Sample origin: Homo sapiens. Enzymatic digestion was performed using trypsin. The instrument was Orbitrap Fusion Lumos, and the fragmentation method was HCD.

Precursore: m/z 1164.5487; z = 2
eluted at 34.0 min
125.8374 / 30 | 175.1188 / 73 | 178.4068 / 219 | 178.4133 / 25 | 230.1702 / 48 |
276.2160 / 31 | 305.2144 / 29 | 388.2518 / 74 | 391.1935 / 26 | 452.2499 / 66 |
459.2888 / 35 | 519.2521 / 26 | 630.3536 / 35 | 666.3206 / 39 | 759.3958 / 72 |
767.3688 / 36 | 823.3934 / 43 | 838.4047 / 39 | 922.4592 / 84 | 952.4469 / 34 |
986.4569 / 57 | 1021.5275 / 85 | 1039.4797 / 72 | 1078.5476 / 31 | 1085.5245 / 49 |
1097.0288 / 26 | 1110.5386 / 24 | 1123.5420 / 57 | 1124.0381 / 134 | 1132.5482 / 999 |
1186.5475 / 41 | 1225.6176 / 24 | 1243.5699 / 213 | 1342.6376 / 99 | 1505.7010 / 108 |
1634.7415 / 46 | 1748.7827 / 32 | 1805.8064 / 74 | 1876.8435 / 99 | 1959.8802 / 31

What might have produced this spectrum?
(tmtpro)-M(ox)AGNEYVGFSNATFQSER (prob. 99%)

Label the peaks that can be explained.
precursor-CH4SO++ = 1132.55 | y11+ = 1243.57 | y13+ = 1505.70 | y17+ = 1876.84 | y12+ = 1342.64 | b7-CH4SO+ = 1021.53 | b6-CH4SO+ = 922.46 | y16+ = 1805.81 | y1+ = 175.12 | y9+ = 1039.48 | b5-CH4SO+ = 759.40 | b1+ = 452.25 | b6+ = 986.46 | b7+ = 1085.52 | y14+ = 1634.74 | b5+ = 823.39 | y10+ = 1186.55 | y7+ = 838.40 | y5+ = 666.32 | y6+ = 767.37 | b2-CH4SO+ = 459.29 | b4-CH4SO+ = 630.35 | y8+ = 952.45 | y15+ = 1748.78 | b8-CH4SO+ = 1078.55 | whole tag = 305.21 | y3+ = 391.19 | y4+ = 519.25 | b9-CH4SO+ = 1225.62

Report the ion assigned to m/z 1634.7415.
The ion observed at m/z 1634.7415 is y14+. It represents the last 14 residues (EYVGFSNATFQSER), charge 1+.

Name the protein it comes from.
Glutaminase kidney isoform, mitochondrial (GLS, O94925), residues 365 to 382.